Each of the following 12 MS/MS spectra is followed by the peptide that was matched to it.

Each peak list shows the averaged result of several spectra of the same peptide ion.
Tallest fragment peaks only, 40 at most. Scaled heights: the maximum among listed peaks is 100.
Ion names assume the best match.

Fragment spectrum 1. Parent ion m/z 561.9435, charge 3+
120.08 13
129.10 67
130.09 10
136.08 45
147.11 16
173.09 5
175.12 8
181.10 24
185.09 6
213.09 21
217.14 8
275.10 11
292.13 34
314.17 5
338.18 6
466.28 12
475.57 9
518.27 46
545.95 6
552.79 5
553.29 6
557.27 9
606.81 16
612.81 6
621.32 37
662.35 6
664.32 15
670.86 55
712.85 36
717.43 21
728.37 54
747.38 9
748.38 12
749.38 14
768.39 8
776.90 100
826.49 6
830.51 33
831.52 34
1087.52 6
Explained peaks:
  147.11 y1 +K
  466.28 y3 +YR
  621.32 y9(2+)
  670.86 y10(2+) +V
  728.37 y11(2+) +D
  776.90 y12(2+) +P
  518.27 y12(3+)
  129.10 y1-H2O
  130.09 y1-NH3
  612.81 y9-NH3(2+)
  662.35 y10-NH3(2+)
  768.39 y12-NH3(2+)
  185.09 internal-PD-CO
  213.09 internal-PD
  136.08 Y immonium
Leading candidate: MPDVPRYTEEYRK, 99%
Modified residues: none
Share of listed intensity explained: 58%

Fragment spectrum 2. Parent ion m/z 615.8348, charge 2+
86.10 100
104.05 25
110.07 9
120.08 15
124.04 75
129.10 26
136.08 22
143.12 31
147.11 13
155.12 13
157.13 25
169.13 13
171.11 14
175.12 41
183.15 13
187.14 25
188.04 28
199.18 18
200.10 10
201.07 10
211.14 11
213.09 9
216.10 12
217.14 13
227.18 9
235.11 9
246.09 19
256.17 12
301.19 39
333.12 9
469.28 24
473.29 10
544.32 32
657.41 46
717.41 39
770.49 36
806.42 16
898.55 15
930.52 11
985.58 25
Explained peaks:
  175.12 y1 +R
  473.29 y4 +NAI
  544.32 y5 +A
  657.41 y6 +L
  770.49 y7 +L
  898.55 y8 +Q
  985.58 y9 +S
  246.09 b2 +MN
  333.12 b3 +S
  86.10 L/I immonium
  104.05 M immonium
Leading candidate: MNSQLLANAIR, 99%
Modified residues: none
Share of listed intensity explained: 39%

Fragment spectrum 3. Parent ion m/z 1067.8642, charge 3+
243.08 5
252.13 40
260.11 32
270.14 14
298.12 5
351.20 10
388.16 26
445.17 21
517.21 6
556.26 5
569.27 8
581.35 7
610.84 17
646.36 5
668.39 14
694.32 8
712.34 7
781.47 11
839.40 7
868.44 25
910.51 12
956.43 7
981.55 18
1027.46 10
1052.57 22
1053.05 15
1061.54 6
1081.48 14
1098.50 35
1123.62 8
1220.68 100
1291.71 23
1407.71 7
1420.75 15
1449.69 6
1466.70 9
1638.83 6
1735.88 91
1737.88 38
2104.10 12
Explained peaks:
  581.35 y5
  668.39 y6 +S
  781.47 y7 +I
  910.51 y8 +E
  981.55 y9 +A
  1123.62 y11 +AA
  1220.68 y12 +P
  610.84 y12(2+)
  1291.71 y13 +A
  646.36 y13(2+)
  1420.75 y14 +E
  1638.83 y16 +SM
  1735.88 y17 +P
  868.44 y17(2+)
  2104.10 y21
  1407.71 y29(2+)
  260.11 b2 +MQ
  388.16 b3 +Q
  556.26 b5 +PA
  956.43 b9
  1027.46 b10 +A
  1098.50 b11 +A
  1466.70 b15
  243.08 b2-NH3
  1081.48 b11-NH3
  1449.69 b15-NH3
  252.13 internal-PAT-H2O
  270.14 internal-PAT
  445.17 internal-PSME
  569.27 internal-PAQSNA
Leading candidate: MQQPAQSNAAAPATVPSMEAPAAAEISGHIVR, 99%
Modified residues: none
Share of listed intensity explained: 83%

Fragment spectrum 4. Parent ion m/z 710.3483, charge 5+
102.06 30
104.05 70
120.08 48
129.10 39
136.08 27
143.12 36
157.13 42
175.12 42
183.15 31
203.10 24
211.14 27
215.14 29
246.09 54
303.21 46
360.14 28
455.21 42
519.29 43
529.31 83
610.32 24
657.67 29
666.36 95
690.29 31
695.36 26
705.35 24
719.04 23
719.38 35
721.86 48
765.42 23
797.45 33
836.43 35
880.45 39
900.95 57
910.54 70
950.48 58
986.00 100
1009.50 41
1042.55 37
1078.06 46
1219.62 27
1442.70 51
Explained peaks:
  175.12 y1 +R
  303.21 y2 +K
  529.31 y4 +PE
  1442.70 y11
  721.86 y11(2+)
  836.43 y13(2+) +TK
  900.95 y14(2+) +E
  950.48 y15(2+) +V
  986.00 y16(2+) +A
  657.67 y16(3+)
  1042.55 y17(2+) +I
  695.36 y17(3+)
  1078.06 y18(2+) +A
  719.04 y18(3+)
  360.14 internal-TEE
  102.06 E immonium
  104.05 M immonium
  120.08 F immonium
  719.38 y18(3+) iso1
Leading candidate: MN[Deamidated]LEMAVTEEMLAIAVETKPHFC[Carbamidomethyl]C[Carbamidomethyl]LVPEKR, 90%
Modified residues: deamidation on N2, carbamidomethylation on C23 and carbamidomethylation on C24
Share of listed intensity explained: 53%

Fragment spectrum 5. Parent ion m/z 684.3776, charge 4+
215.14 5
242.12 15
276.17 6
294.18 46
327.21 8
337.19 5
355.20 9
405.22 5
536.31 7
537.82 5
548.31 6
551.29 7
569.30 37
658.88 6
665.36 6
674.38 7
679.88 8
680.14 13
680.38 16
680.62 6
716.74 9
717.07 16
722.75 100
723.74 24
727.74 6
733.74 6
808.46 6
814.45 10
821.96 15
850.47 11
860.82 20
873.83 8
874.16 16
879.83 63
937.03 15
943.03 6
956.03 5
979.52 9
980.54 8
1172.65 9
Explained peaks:
  294.18 y2 +FK
  536.31 y4 +LE
  665.36 y5 +E
  850.47 y7 +GK
  979.52 y8 +E
  956.03 y16(2+)
  722.75 y18(3+) +VR
  860.82 y22(3+)
  879.83 y23(3+) +G
  242.12 b3 +PGS
  355.20 b4 +L
  569.30 b6 +VD
  821.96 b15(2+)
  548.31 b15(3+)
  943.03 b17(2+) +LE
  733.74 b20(3+) +GKE
  814.45 b22(3+) +LE
  276.17 y2-H2O
  405.22 y3-H2O
  337.19 b4-H2O
  551.29 b6-H2O
  327.21 a4
  679.88 prec-H2O(4+)
  215.14 internal-TL
  680.14 prec-H2O(4+) iso1
  680.38 prec-H2O(4+) iso2
  980.54 y8 iso1
Leading candidate: PGSLVDVRPVRDTLHLEGKELEFK, 99%
Modified residues: none
Share of listed intensity explained: 77%

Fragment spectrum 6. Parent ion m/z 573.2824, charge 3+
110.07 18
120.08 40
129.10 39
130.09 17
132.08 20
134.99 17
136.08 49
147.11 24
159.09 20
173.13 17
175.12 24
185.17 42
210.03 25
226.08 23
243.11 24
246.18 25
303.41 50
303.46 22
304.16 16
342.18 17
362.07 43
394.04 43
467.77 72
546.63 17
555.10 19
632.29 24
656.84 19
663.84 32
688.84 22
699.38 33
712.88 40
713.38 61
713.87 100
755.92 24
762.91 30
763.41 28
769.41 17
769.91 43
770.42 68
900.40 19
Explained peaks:
  175.12 y1 +R
  632.29 y10(2+)
  688.84 y11(2+) +I
  243.11 b2 +NQ
  342.18 b3 +V
  656.84 y11-CH4SO(2+)
  226.08 b2-NH3
  110.07 H immonium
  136.08 Y immonium
Leading candidate: NQVIM[Oxidation]DVENHLYAR, 90%
Modified residues: oxidation on M5
Share of listed intensity explained: 17%

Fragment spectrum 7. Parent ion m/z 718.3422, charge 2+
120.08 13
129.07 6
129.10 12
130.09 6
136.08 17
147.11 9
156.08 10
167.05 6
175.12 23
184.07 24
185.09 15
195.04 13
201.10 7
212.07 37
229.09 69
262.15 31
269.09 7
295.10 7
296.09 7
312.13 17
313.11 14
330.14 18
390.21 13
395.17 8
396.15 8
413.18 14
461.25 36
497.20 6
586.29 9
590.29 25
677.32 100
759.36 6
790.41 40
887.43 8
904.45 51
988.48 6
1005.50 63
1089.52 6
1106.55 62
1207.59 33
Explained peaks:
  175.12 y1 +R
  262.15 y2 +S
  390.21 y3 +Q
  461.25 y4 +A
  590.29 y5 +E
  677.32 y6 +S
  790.41 y7 +L
  904.45 y8 +N
  1005.50 y9 +T
  1106.55 y10 +T
  1207.59 y11 +T
  229.09 b2 +NN
  330.14 b3 +T
  759.36 b7
  887.43 y8-NH3
  988.48 y9-NH3
  1089.52 y10-NH3
  212.07 b2-NH3
  312.13 b3-H2O
  313.11 b3-NH3
  413.18 b4-H2O
  201.10 a2
Leading candidate: NNTTTNLSEAQSR, 99%
Modified residues: none
Share of listed intensity explained: 79%

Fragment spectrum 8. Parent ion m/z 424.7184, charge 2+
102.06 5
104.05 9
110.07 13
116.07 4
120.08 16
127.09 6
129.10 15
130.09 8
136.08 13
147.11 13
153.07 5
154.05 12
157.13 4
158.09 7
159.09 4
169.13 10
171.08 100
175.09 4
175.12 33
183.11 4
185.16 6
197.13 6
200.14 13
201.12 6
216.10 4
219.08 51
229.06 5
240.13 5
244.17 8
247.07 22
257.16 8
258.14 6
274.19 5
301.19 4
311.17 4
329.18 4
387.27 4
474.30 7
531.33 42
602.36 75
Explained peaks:
  175.12 y1 +R
  274.19 y2 +V
  387.27 y3 +L
  474.30 y4 +S
  531.33 y5 +G
  602.36 y6 +A
  247.07 b2 +N[Deamidated]M
  158.09 y1-NH3
  257.16 y2-NH3
  229.06 b2-H2O
  219.08 a2
  183.11 internal-SL-H2O
  201.12 internal-SL
  216.10 internal-AGS
  240.13 internal-GSL-H2O
  258.14 internal-GSL
  329.18 internal-AGSL
  104.05 M immonium
Leading candidate: N[Deamidated]MAGSLVR, 99%
Modified residues: deamidation on N1
Share of listed intensity explained: 52%

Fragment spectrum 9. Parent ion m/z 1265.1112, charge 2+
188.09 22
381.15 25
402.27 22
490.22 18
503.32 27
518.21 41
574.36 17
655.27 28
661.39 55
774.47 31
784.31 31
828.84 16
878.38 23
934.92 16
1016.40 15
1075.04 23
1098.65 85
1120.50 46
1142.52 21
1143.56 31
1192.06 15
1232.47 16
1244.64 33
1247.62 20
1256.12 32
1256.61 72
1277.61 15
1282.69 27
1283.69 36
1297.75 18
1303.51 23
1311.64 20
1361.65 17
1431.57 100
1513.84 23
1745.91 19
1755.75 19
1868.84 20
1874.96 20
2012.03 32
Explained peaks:
  402.27 y4
  503.32 y5 +T
  574.36 y6 +A
  661.39 y7 +S
  774.47 y8 +I
  1098.65 y11 +PQV
  1297.75 y13 +AQ
  1745.91 y17
  1874.96 y18 +E
  2012.03 y19 +H
  1075.04 y20(2+) +H
  381.15 b3 +NEH
  518.21 b4 +H
  655.27 b5 +H
  784.31 b6 +E
  1016.40 b8 +TM
  1232.47 b10 +SE
  1303.51 b11 +A
  1431.57 b12 +Q
  828.84 b14(2+) +PQ
  1755.75 b15 +V
  878.38 b15(2+)
  1868.84 b16 +I
  934.92 b16(2+)
  1142.52 b21(2+)
  1192.06 b22(2+) +V
  490.22 a4
  1256.61 prec-NH3(2+)
Leading candidate: NEHHHETMSEAQPQVISATGVVK, 99%
Modified residues: none
Share of listed intensity explained: 73%

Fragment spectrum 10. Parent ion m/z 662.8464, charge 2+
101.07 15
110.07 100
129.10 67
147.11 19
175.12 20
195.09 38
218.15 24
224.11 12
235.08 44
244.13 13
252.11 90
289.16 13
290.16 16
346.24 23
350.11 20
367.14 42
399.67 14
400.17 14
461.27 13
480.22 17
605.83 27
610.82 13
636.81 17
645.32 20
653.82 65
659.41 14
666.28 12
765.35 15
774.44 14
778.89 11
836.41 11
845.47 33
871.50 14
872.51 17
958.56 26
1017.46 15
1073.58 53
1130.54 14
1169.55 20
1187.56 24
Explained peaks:
  147.11 y1 +K
  218.15 y2 +A
  346.24 y3 +K
  461.27 y4 +D
  659.41 y6 +VV
  774.44 y7 +D
  845.47 y8 +A
  958.56 y9 +I
  1073.58 y10 +D
  605.83 y11(2+) +H
  252.11 b2 +NH
  367.14 b3 +D
  480.22 b4 +I
  666.28 b6 +AD
  765.35 b7 +V
  129.10 y1-H2O
  235.08 b2-NH3
  350.11 b3-NH3
  224.11 a2
  244.13 internal-DK
  110.07 H immonium
Leading candidate: NHDIADVVDKAK, 99%
Modified residues: none
Share of listed intensity explained: 65%

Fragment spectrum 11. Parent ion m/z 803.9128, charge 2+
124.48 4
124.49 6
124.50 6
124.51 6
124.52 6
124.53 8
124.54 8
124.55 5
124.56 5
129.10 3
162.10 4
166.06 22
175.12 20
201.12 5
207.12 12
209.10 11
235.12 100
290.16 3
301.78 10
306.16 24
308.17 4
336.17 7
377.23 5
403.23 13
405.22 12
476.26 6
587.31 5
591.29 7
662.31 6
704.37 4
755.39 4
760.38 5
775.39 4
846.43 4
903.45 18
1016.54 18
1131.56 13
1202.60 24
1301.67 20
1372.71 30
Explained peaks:
  175.12 y1 +R
  403.23 y3 +LD
  662.31 y6 +SGD
  775.39 y7 +L
  846.43 y8 +A
  903.45 y9 +G
  1016.54 y10 +L
  1131.56 y11 +D
  1202.60 y12 +A
  1301.67 y13 +V
  1372.71 y14 +A
  755.39 y15(2+) +H
  235.12 b2 +PH
  306.16 b3 +A
  405.22 b4 +V
  476.26 b5 +A
  591.29 b6 +D
  704.37 b7 +L
  207.12 a2
  377.23 a4
  201.12 internal-LS
  209.10 internal-HA
  308.17 internal-HAV
Leading candidate: PHAVADLGALSGDLDR, 99%
Modified residues: none
Share of listed intensity explained: 76%

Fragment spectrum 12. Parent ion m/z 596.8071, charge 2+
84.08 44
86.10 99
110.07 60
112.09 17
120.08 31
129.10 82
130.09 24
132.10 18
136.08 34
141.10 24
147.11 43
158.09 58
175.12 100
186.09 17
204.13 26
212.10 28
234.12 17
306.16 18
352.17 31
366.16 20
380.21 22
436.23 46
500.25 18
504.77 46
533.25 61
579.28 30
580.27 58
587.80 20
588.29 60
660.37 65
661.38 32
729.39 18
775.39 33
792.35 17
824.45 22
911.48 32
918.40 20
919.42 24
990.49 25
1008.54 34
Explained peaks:
  175.12 y1 +R
  660.37 y6
  775.39 y7 +N[Deamidated]
  533.25 b4
  919.42 b8
  158.09 y1-NH3
  234.12 a2
  587.80 prec-H2O(2+)
  588.29 prec-NH3(2+)
  86.10 L/I immonium
  112.09 R-NH3 immonium
  120.08 F immonium
  661.38 y6 iso1
Leading candidate: NFRN[Deamidated]EGISVR, 90%
Modified residues: deamidation on N4
Share of listed intensity explained: 42%

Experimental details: Sample origin: Escherichia coli. The peptide ions were fragmented by HCD.